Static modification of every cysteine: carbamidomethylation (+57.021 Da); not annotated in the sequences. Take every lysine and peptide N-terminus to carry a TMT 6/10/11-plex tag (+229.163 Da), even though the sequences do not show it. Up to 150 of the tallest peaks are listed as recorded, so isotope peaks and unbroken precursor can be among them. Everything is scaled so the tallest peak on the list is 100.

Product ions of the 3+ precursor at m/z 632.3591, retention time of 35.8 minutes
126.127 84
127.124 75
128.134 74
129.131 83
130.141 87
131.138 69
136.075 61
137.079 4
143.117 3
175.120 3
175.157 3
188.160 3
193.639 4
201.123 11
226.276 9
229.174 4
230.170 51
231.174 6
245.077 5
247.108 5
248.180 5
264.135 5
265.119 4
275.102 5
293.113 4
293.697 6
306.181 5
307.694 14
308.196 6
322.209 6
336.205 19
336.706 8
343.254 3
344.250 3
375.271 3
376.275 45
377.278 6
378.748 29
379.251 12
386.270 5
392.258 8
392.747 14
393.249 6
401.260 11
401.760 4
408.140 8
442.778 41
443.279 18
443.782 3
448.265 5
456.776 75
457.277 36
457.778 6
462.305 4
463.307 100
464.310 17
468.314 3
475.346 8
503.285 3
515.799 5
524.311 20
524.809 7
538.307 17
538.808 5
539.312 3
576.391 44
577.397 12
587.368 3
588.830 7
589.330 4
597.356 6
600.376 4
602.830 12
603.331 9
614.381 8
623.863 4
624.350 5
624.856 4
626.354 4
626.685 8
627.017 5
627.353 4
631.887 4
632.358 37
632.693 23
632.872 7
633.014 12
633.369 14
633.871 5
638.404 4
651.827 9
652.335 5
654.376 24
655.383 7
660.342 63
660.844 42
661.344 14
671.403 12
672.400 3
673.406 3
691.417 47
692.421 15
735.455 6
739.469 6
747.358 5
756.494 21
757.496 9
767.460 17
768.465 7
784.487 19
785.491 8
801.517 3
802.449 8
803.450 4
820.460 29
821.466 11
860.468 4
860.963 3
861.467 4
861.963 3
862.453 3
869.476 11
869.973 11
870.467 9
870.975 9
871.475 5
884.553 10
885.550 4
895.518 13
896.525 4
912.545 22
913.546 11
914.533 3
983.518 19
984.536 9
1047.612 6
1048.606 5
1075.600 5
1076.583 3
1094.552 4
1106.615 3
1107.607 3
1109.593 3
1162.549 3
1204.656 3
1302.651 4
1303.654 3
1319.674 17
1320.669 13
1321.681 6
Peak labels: 376.275 (y1 +K) | 463.307 (y2 +S) | 576.391 (y3 +I) | 691.417 (y4 +D) | 820.460 (y5 +E) | 983.518 (y6 +Y) | 386.270 (b1 +R) | 193.639 (b1^2) | 614.381 (b3 +VE) | 307.694 (b3^2) | 671.403 (b4 +G) | 336.205 (b4^2) | 784.487 (b5 +I) | 392.747 (b5^2) | 912.545 (b6 +Q) | 456.776 (b6^2) | 1075.600 (b7 +Y) | 538.307 (b7^2) | 1204.656 (b8 +E) | 602.830 (b8^2) | 1319.674 (b9 +D) | 660.342 (b9^2) | 673.406 (y4-H2O) | 802.449 (y5-H2O) | 1094.552 (y7-NH3) | 468.314 (b2-NH3) | 597.356 (b3-NH3) | 654.376 (b4-NH3) | 767.460 (b5-NH3) | 895.518 (b6-NH3) | 448.265 (b6-NH3^2) | 1302.651 (b9-NH3) | 651.827 (b9-NH3^2) | 756.494 (a5) | 884.553 (a6) | 1047.612 (a7) | 626.354 (precursor-H2O^3) | 626.685 (precursor-NH3^3) | 632.358 (precursor^3) | 201.123 (int IS) | 245.077 (int ED) | 265.119 (int YE-CO) | 275.102 (int YE-H2O) | 293.113 (int YE) | 408.140 (int YED) | 136.075 (immonium Y) | 230.170 (tag ion) | 126.127 (reporter) | 127.124 (reporter) | 128.134 (reporter) | 129.131 (reporter) | 130.141 (reporter) | 131.138 (reporter) | 137.079 (immonium Y M+1) | 231.174 (tag ion M+1) | 308.196 (b3^2 M+1) | 336.706 (b4^2 M+1) | 377.278 (y1 M+1) | 393.249 (b5^2 M+1) | 457.277 (b6^2 M+1) | 457.778 (b6^2 M+2) | 464.310 (y2 M+1) | 538.808 (b7^2 M+1) | 539.312 (b7^2 M+2) | 577.397 (y3 M+1) | 603.331 (b8^2 M+1) | 627.017 (precursor-NH3^3 M+1) | 627.353 (precursor-NH3^3 M+2) | 632.693 (precursor^3 M+1) | 655.383 (b4-NH3 M+1) | 660.844 (b9^2 M+1) | 661.344 (b9^2 M+2) | 672.400 (b4 M+1) | 692.421 (y4 M+1) | 757.496 (a5 M+1) | 768.465 (b5-NH3 M+1) | 785.491 (b5 M+1) | 803.450 (y5-H2O M+1) | 821.466 (y5 M+1) | 885.550 (a6 M+1) | 896.525 (b6-NH3 M+1) | 913.546 (b6 M+1) | 1048.606 (a7 M+1) | 1303.654 (b9-NH3 M+1) | 1320.669 (b9 M+1) | 1321.681 (b9 M+2)
Likeliest peptide: RVEGIQYEDISK 0.99
Mods: only the fixed ones; Elemental formula: C78[13C]8H141N19[15N]2O26; Calculated monoisotopic mass: 1894.0566 Da; Share of listed intensity explained: 80%; Source protein: DNA/RNA-binding protein KIN17 (KIN, O60870); Species: Homo sapiens; Observed mass: 1894.055 Da

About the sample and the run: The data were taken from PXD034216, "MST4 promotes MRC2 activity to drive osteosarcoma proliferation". Sample origin: Homo sapiens. Recorded for this sample: strain: SaOS-2; material: osteosarcoma cells; tmt mix: MST4 overexpression and empty vector control, three replicates each. The digesting enzyme was trypsin. Run on Orbitrap Fusion, fragmented with HCD.